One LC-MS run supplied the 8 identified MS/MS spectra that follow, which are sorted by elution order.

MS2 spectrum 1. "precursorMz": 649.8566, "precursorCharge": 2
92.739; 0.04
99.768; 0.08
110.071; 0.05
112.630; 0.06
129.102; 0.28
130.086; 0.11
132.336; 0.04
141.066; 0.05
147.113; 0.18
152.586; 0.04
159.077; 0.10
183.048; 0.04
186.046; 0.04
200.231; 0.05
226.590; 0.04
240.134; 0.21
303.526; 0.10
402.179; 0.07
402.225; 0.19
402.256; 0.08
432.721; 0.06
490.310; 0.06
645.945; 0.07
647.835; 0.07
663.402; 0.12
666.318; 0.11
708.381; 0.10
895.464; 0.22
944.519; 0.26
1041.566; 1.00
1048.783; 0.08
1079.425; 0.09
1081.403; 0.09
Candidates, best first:
* GTVPGSHTSVTKK, probability 90%
Bond coverage: 5 of 12; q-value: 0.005; Neutral mass: 1297.699 Da
Marked peaks:
m/z 110.071: Imm-H
m/z 129.102: y1-H2O
m/z 130.086: y1-NH3
m/z 141.066: b2-H2O
m/z 147.113: y1
m/z 159.077: b2
m/z 240.134: b3-H2O
m/z 663.402: y6
m/z 944.519: y9
m/z 1041.566: y10

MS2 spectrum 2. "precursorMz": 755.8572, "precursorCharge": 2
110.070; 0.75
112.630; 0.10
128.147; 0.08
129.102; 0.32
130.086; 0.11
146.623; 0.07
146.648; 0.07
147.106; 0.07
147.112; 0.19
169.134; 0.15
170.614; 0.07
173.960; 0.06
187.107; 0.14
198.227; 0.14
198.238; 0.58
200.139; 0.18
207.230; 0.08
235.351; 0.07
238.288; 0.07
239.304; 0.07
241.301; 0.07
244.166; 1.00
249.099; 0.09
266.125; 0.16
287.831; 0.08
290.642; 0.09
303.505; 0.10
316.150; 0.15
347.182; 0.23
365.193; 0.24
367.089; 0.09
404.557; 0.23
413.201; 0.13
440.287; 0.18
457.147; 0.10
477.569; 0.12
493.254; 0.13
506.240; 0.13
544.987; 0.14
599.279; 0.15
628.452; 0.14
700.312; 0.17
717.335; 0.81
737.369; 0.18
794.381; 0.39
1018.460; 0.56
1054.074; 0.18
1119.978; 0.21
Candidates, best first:
* NIHQSDVPNNNMK, probability 90%
Bond coverage: 5 of 12; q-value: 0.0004; Neutral mass: 1509.700 Da
Marked peaks:
m/z 110.070: Imm-H
m/z 129.102: y1-H2O
m/z 130.086: y1-NH3
m/z 147.112: y1
m/z 200.139: a2
m/z 266.125: int. HQ
m/z 347.182: b3-H2O
m/z 365.193: b3
m/z 493.254: b4
m/z 506.240: y4
m/z 700.312: y6-NH3
m/z 717.335: y6
m/z 794.381: b7
m/z 1018.460: y9

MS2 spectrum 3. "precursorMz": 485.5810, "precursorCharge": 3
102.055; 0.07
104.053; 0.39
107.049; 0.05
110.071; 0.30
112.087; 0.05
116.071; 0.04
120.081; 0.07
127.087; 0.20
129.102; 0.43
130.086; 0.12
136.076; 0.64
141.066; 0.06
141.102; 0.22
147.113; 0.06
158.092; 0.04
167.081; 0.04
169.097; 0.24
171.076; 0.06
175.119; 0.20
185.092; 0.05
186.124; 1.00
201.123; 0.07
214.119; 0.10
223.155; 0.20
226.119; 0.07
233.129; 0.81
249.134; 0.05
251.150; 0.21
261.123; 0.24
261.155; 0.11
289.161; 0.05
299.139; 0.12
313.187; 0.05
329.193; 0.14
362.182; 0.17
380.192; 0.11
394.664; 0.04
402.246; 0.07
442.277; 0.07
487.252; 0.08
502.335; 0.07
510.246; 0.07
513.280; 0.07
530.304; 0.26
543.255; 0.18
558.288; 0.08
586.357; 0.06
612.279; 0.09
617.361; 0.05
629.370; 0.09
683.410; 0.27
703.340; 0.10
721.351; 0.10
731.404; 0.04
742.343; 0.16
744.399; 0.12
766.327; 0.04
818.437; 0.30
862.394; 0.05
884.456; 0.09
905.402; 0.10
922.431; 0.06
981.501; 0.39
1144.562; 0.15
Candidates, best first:
* NVPYYSNDKINK, probability 99%
Bond coverage: 9 of 11; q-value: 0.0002; Neutral mass: 1453.721 Da
Marked peaks:
m/z 129.102: y1-H2O
m/z 130.086: y1-NH3
m/z 136.076: Imm-Y
m/z 147.113: y1
m/z 186.124: a2
m/z 214.119: b2
m/z 261.155: y2
m/z 502.335: y4
m/z 617.361: y5
m/z 731.404: y6
m/z 818.437: y7
m/z 981.501: y8
m/z 1144.562: y9
Probably mixed in: HIEYSTTSPYGC[Carbamidomethyl]GRPGR, charge 4, m/z 485.23; its peaks: y1 175.119, b2 251.150, y3 329.193, b3 380.192, b4 543.255, y8 922.431

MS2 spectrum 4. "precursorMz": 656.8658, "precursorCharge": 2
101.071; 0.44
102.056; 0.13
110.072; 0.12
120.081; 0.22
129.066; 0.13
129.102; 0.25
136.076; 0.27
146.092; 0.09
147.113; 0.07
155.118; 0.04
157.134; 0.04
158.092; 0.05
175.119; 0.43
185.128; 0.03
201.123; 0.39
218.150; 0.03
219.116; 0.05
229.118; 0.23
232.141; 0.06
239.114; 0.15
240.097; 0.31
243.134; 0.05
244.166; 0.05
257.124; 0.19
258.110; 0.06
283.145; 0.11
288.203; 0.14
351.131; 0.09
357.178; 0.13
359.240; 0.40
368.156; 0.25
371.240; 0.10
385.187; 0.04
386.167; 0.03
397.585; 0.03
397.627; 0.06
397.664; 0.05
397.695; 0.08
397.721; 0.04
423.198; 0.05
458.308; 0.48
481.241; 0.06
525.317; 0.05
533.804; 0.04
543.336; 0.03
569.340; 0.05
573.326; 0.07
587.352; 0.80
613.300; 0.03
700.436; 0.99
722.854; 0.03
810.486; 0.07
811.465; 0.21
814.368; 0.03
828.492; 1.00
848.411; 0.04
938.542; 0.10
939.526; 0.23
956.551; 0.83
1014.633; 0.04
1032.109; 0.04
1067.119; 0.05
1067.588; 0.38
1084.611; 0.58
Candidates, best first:
* VEQQQLEVAIR, probability 99%
Bond coverage: 9 of 10; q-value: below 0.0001; Neutral mass: 1311.717 Da
Marked peaks:
m/z 101.071: Imm-Q
m/z 102.056: Imm-E
m/z 157.134: int. AI-CO
m/z 158.092: y1-NH3
m/z 175.119: y1
m/z 185.128: int. AI
m/z 201.123: a2
m/z 229.118: b2
m/z 240.097: int. EQ-H2O
m/z 243.134: int. LE
m/z 257.124: int. QQ
m/z 258.110: int. EQ
m/z 288.203: y2
m/z 357.178: b3
m/z 359.240: y3
m/z 368.156: int. EQQ-H2O
m/z 386.167: int. EQQ
m/z 458.308: y4
m/z 533.804: y9-H2O++
m/z 569.340: y5-H2O
m/z 587.352: y5
m/z 613.300: b5
m/z 700.436: y6
m/z 810.486: y7-H2O
m/z 811.465: y7-NH3
m/z 828.492: y7
m/z 938.542: y8-H2O
m/z 939.526: y8-NH3
m/z 956.551: y8
m/z 1067.588: y9-NH3
m/z 1084.611: y9

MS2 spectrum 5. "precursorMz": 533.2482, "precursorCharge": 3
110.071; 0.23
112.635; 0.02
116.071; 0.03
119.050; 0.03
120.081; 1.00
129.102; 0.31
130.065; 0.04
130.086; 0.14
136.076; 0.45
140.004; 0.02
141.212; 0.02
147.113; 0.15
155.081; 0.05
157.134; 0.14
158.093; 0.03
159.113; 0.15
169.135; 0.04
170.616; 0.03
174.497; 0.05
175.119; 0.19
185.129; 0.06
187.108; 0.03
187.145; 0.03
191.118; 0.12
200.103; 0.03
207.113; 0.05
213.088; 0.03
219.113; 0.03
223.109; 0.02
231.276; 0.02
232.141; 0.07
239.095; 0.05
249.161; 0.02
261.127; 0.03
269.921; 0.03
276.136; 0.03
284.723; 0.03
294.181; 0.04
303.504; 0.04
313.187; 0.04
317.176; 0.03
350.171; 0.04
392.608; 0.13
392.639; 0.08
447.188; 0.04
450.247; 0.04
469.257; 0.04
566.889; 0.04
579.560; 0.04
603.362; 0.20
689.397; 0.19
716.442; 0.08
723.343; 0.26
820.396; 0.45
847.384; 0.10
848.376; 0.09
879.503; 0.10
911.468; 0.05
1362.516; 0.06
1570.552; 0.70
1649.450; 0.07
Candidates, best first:
* SPFSDMLPGSEFQR, probability 90%
Bond coverage: 4 of 13; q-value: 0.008; Neutral mass: 1596.723 Da
Marked peaks:
m/z 120.081: Imm-F
m/z 158.093: y1-NH3
m/z 175.119: y1
m/z 447.188: int. PFSD
m/z 450.247: y3
m/z 723.343: y6
m/z 820.396: y7

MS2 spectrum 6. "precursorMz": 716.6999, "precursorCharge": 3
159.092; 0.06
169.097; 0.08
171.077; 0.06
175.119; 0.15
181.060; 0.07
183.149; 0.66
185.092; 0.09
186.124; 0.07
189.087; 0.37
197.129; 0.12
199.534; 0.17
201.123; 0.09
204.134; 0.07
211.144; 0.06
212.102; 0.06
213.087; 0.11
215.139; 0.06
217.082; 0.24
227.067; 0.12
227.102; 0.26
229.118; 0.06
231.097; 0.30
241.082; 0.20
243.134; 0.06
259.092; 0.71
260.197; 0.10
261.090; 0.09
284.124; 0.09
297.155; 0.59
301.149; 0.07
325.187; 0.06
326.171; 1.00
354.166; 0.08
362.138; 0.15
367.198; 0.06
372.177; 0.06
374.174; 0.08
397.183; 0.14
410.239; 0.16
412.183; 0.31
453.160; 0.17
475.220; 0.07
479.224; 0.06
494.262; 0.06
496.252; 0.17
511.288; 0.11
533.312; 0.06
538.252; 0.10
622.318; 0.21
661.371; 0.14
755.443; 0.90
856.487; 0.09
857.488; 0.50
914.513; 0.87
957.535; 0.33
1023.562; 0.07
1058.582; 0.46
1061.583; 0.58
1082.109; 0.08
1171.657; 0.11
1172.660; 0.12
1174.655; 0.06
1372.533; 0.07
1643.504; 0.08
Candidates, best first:
* [Gln->pyro-Glu]-QDEPIDPAQITTTPNNAVLK, probability 90%
Bond coverage: 8 of 19; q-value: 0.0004; Neutral mass: 2147.078 Da
Marked peaks:
m/z 227.067: b2
m/z 260.197: y2
m/z 453.160: b4
m/z 755.443: y7
m/z 856.487: y8
m/z 957.535: y9
m/z 1058.582: y10
m/z 1171.657: y11
m/z 1172.660: y11 isotope
Probably mixed in: EEIFGPVQC[Carbamidomethyl]ILK, charge 2, m/z 716.88; its peaks: b2 259.092, b3 372.177, y4 533.312, y5 661.371, y7 857.488, y8 914.513, y9 1061.583, y10 1174.655

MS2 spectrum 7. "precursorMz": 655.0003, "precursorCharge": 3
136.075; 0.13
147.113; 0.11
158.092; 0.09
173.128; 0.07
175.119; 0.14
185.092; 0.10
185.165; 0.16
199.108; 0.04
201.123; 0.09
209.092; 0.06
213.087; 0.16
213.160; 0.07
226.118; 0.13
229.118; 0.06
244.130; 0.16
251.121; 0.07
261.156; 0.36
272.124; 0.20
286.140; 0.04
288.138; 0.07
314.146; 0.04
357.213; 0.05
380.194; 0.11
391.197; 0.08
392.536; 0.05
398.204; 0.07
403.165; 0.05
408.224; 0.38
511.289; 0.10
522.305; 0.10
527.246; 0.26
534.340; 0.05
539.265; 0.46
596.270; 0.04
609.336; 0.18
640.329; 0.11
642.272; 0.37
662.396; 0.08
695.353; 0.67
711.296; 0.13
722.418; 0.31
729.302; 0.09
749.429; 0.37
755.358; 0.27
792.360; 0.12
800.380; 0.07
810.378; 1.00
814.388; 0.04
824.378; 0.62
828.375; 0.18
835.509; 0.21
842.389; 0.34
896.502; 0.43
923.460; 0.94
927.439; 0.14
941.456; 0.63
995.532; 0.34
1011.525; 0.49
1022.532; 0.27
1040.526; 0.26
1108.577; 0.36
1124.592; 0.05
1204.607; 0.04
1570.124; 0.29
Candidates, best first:
* IPGGSVEDSVVLDGVMFNK, probability 99%
Bond coverage: 12 of 18; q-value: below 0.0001; Neutral mass: 1961.979 Da
Marked peaks:
m/z 147.113: y1
m/z 185.165: int. VL-CO
m/z 213.160: int. VL
m/z 229.118: int. VE
m/z 244.130: y2-NH3
m/z 261.156: y2
m/z 272.124: int. DGV
m/z 286.140: int. LDG
m/z 288.138: int. GVM
m/z 391.197: y3-NH3
m/z 398.204: int. PGGSV
m/z 403.165: int. DGVM
m/z 408.224: y3
m/z 511.289: b6
m/z 527.246: int. PGGSVE
m/z 539.265: y4
m/z 640.329: b7
m/z 695.353: y6
m/z 755.358: b8
m/z 810.378: y7
m/z 824.378: b9-H2O
m/z 842.389: b9
m/z 923.460: y8
m/z 941.456: b10
m/z 1022.532: y9
m/z 1040.526: b11
Probably mixed in: LSPDFSQFLVR, charge 2, m/z 654.85; its peaks: y1 175.119, b2 201.123, y4 534.340, y5 662.396, y6 749.429, y7 896.502, y8 1011.525, y9 1108.577

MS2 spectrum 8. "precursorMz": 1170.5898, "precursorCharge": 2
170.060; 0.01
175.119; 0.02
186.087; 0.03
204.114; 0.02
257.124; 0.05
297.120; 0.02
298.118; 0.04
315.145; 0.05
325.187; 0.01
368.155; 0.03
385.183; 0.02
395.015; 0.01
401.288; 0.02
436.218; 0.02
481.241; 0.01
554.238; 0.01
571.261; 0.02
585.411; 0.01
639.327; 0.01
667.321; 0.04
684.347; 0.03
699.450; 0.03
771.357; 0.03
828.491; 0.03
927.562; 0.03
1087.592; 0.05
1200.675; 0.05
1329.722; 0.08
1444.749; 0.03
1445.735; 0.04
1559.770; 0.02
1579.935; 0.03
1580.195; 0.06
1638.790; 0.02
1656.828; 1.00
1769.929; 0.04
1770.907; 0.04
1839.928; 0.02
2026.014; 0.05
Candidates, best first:
* WQANALPDDELC[Carbamidomethyl]VENAIILR, probability 99%
Bond coverage: 14 of 19; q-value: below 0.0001; Neutral mass: 2339.165 Da
Marked peaks:
m/z 175.119: y1
m/z 186.087: int. AN
m/z 257.124: int. ANA
m/z 298.118: b2-NH3
m/z 315.145: b2
m/z 385.183: int. QANA
m/z 401.288: y3
m/z 554.238: b5-NH3
m/z 571.261: b5
m/z 585.411: y5
m/z 667.321: b6-NH3
m/z 684.347: b6
m/z 699.450: y6
m/z 828.491: y7
m/z 927.562: y8
m/z 1087.592: y9
m/z 1200.675: y10
m/z 1329.722: y11
m/z 1444.749: y12
m/z 1559.770: y13
m/z 1656.828: y14
m/z 2026.014: y18

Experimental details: The biological material was derived from Schistosoma mansoni. Recorded for this sample: material: esophageal fragment; time: adult, 45 days after mouse infection. Proteins were subjected to digestion with trypsin.